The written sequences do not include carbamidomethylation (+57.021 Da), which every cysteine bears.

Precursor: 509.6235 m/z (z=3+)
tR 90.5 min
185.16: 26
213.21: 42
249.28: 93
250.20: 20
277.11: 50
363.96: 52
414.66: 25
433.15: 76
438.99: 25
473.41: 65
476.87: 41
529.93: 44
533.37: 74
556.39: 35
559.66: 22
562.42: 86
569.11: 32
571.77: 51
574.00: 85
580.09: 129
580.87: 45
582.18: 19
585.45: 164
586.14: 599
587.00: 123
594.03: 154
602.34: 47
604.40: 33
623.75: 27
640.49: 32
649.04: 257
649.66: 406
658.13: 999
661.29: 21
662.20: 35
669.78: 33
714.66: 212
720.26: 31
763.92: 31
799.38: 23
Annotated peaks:
- y9++, 529.93
- y10++, 594.03
- y11++, 658.13
- y12++, 714.66
- b2+, 213.21
- b5+, 582.18
- y11-H2O++, 649.04
- a2+, 185.16
Matches:
#1 VLQQLVEEDRLGK (prob. 99%)
Modifications: none
Protein: PAXIP1 associated glutamate rich protein 1 (PRRT2, A0AAA9TQS6)
Protein positions: 299-311
Organism: Bos taurus
Order taken from the database: V6-K13

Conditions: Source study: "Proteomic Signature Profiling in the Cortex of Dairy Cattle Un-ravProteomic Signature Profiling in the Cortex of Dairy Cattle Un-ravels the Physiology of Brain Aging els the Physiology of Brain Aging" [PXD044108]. The sample was sourced from Bos taurus. Experimental condition: material: brain cortex; health: healthy; treatment: adult (7-12 years). Proteolysis: trypsin. Acquisition: CID on LTQ Orbitrap. Fragment m/z values are accurate only to about 0.5.